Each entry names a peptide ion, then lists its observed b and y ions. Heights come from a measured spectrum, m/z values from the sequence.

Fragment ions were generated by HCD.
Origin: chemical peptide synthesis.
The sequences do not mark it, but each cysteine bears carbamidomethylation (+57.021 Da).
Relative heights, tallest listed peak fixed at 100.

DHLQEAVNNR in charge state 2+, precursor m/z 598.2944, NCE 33
175.119 4 <y1>
253.093 100 <b2>
289.162 2 <y2>
347.661 1 <b6++>
366.177 27 <b3>
403.205 5 <y3>
415.709 1 <y7++>
472.251 1 <y8++>
494.236 4 <b4>
502.273 5 <y4>
511.239 1 <b9++>
540.781 7 <y9++>
573.310 12 <y5>
623.278 2 <b5>
694.315 2 <b6>
702.353 14 <y6>
793.384 1 <b7>
830.411 26 <y7>
907.427 1 <b8>
943.496 24 <y8>

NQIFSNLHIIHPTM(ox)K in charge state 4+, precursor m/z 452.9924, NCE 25
147.113 2 <y1>
243.109 31 <b2>
246.628 25 <y4++>
294.148 12 <y2>
315.157 3 <y5++>
331.516 3 <y8+++>
356.193 7 <b3>
369.211 3 <y9+++>
395.196 2 <y3>
407.225 6 <y10+++>
428.241 5 <y7++>
436.236 30 <y11+++>
485.259 100 <y12+++>
492.249 22 <y4>
496.771 17 <y8++>
522.954 17 <y13+++>
553.313 7 <y9++>
610.334 15 <y10++>
629.308 5 <y5>
653.850 63 <y11++>
704.336 1 <b6>
727.385 38 <y12++>
742.392 5 <y6>
855.476 4 <y7>
992.535 1 <y8>
1180.647 1 <b10>

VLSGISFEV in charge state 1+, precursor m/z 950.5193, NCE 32
213.160 46 <b2>
247.129 17 <y2>
300.192 17 <b3>
357.213 100 <b4>
394.197 10 <y3>
470.297 29 <b5>
481.229 8 <y4>
557.329 14 <b6>
704.398 9 <b7>
738.367 4 <y7>
833.440 7 <b8>

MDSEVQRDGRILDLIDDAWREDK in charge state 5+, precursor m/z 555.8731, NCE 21
147.113 13 <y1>
247.075 92 <b2>
262.140 20 <y2>
402.704 41 <y6++>
460.217 41 <y7++>
517.731 20 <y8++>
547.283 46 <y4>
605.651 100 <y15+++>
814.907 34 <b14++>

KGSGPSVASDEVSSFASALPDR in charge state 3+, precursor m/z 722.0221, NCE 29
175.119 55 <y1>
387.199 73 <y3>
443.717 5 <b10++>
500.283 48 <y4>
508.238 22 <b11++>
514.262 6 <b6>
557.772 14 <b12++>
571.320 41 <y5>
601.288 7 <b13++>
613.330 18 <b7>
658.352 100 <y6>
684.367 17 <b8>
729.389 82 <y7>
771.400 8 <b9>
869.418 10 <y17++>
876.457 27 <y8>
886.427 16 <b10>
963.489 18 <y9>
1015.469 56 <b11>
1050.521 27 <y10>
1114.537 18 <b12>
1201.570 6 <b13>

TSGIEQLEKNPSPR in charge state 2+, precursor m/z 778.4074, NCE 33
175.119 8 <y1>
189.087 12 <b2>
246.108 50 <b3>
272.172 21 <y2>
359.193 32 <b4>
456.257 100 <y4>
470.764 2 <y8++>
488.235 18 <b5>
534.793 17 <y9++>
570.299 87 <y5>
599.309 39 <b11++>
599.315 39 <y10++>
616.294 17 <b6>
655.857 14 <y11++>
684.367 71 <y12++>
698.394 70 <y6>
727.884 38 <y13++>
729.378 15 <b7>
827.437 95 <y7>
858.420 10 <b8>
940.521 73 <y8>
986.515 6 <b9>
1068.580 66 <y9>
1100.558 20 <b10>
1197.611 84 <b11>
1197.622 84 <y10>
1284.643 3 <b12>
1310.706 5 <y11>
1367.728 9 <y12>

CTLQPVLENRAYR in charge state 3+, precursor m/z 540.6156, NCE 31
175.119 20 <y1>
262.086 12 <b2>
340.185 5 <y5++>
375.170 4 <b3>
409.219 3 <y3>
461.249 3 <y7++>
503.228 2 <b4>
559.309 100 <y9++>
623.339 26 <y10++>
679.363 2 <y5>
679.881 49 <y11++>
699.349 3 <b6>
723.364 2 <b12++>
730.404 10 <y12++>
808.406 2 <y6>

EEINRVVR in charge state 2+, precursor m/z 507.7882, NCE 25
175.119 100 <y1>
274.187 9 <y2>
373.256 7 <y3>
378.746 83 <y6++>
443.267 86 <y7++>
741.389 8 <b6>
840.457 84 <b7>

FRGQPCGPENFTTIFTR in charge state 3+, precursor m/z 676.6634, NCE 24
175.119 11 <y1>
276.167 6 <y2>
293.658 4 <b5++>
304.177 5 <b2>
373.674 11 <b6++>
402.185 23 <b7++>
423.235 37 <y3>
443.245 4 <y7++>
450.711 8 <b8++>
489.257 70 <b4>
515.232 20 <b9++>
536.319 24 <y4>
572.254 41 <b10++>
613.314 36 <y10++>
637.367 63 <y5>
641.825 13 <y11++>
645.788 76 <b11++>
696.312 22 <b12++>
738.414 100 <y6>
746.340 34 <b6>
746.836 9 <b13++>
770.367 55 <y13++>
803.362 45 <b7>
885.483 39 <y7>
999.526 31 <y8>
1029.457 13 <b9>
1128.568 9 <y9>
1143.500 12 <b10>
1225.621 6 <y10>
1282.643 9 <y11>
1290.568 5 <b11>

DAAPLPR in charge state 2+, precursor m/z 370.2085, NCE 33
175.119 14 <y1>
187.071 68 <b2>
241.658 34 <y4++>
258.108 4 <b3>
385.256 17 <y3>
482.309 100 <y4>
553.346 22 <y5>

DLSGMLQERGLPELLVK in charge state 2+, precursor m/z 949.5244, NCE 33
147.113 79 <y1>
229.118 15 <b2>
246.181 79 <y2>
359.265 27 <y3>
472.349 23 <y4>
504.212 22 <b5>
544.264 23 <b10++>
600.806 13 <b11++>
617.296 13 <b6>
698.445 34 <y6>
770.395 10 <b14++>
1087.520 28 <b10>
1200.604 100 <b11>
1426.699 43 <b13>
1539.784 21 <b14>
1652.868 30 <b15>

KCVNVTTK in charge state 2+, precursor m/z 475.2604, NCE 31
147.113 73 <y1>
248.160 19 <y2>
349.208 11 <y3>
562.320 11 <y5>
661.388 32 <y6>
803.408 19 <b7>
821.419 100 <y7>

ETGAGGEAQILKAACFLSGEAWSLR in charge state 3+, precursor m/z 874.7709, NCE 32
175.119 43 <y1>
231.098 14 <b2>
288.119 18 <b3>
288.203 8 <y2>
359.156 10 <b4>
375.235 16 <y3>
561.314 15 <y4>
632.352 16 <y5>
761.394 9 <y6>
798.404 16 <y14++>
818.416 51 <y7>
905.448 100 <y8>
975.517 16 <y17++>
1011.035 9 <y18++>
1018.532 36 <y9>
1027.505 8 <b11>
1132.578 14 <y21++>
1165.600 27 <y10>
1396.668 18 <y12>
1467.705 17 <y13>

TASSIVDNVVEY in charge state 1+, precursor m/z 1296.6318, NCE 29
173.092 11 <b2>
182.081 1 <y1>
260.124 10 <b3>
347.156 26 <b4>
410.192 23 <y3>
460.240 57 <b5>
559.309 35 <b6>
674.336 30 <b7>
738.330 9 <y6>
788.378 37 <b8>
837.399 4 <y7>
887.447 100 <b9>
950.483 4 <y8>
986.515 12 <b10>
1115.558 5 <b11>